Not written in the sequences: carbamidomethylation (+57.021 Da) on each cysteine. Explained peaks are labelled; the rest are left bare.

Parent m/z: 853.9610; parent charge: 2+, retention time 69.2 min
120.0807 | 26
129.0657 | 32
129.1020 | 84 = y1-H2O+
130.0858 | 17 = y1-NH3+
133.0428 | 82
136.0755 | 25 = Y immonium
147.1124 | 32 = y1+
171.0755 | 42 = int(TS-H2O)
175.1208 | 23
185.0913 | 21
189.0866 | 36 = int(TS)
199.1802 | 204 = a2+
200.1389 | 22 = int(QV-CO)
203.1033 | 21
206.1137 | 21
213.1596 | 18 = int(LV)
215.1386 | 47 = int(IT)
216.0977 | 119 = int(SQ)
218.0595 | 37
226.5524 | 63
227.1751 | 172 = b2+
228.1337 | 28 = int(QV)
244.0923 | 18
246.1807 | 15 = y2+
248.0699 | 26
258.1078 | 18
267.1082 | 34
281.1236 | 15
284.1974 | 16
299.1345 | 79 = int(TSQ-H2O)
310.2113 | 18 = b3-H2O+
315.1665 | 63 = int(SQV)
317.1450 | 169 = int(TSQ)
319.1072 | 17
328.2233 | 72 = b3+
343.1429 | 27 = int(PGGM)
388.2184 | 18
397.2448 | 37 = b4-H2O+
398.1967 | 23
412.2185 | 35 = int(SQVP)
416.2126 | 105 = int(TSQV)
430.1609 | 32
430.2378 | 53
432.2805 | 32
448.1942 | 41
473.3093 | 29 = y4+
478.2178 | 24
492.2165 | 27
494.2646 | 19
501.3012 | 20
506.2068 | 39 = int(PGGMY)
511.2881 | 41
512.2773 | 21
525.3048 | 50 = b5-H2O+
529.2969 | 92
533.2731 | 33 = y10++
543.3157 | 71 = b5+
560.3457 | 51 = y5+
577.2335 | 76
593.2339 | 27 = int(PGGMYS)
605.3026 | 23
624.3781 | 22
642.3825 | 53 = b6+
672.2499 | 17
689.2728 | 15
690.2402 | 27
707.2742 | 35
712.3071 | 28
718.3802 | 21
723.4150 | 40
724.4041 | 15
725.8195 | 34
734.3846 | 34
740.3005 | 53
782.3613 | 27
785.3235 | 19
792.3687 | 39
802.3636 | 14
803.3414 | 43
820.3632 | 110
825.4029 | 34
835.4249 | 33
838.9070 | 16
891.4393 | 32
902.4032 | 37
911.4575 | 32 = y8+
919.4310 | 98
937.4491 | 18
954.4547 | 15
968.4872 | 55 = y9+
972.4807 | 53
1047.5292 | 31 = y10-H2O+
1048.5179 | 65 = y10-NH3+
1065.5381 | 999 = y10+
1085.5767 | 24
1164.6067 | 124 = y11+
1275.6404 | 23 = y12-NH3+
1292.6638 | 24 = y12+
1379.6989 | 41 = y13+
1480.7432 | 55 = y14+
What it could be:
  IITSQVPGGMYSNLVK [almost certain, 99%]
Modifications: none
Molecular formula: C76H127N19O23S
Theoretical neutral mass: 1705.9073 Da
Explained intensity: 62%
Organism: Fervidobacterium pennivorans

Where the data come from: The sample analysed here came from Fervidobacterium pennivorans DSM 9078. Sample conditions: strain: DSM 9078; genome: CP003260. Proteolytic enzyme: trypsin. The spectra were recorded on Orbitrap Exploris 480.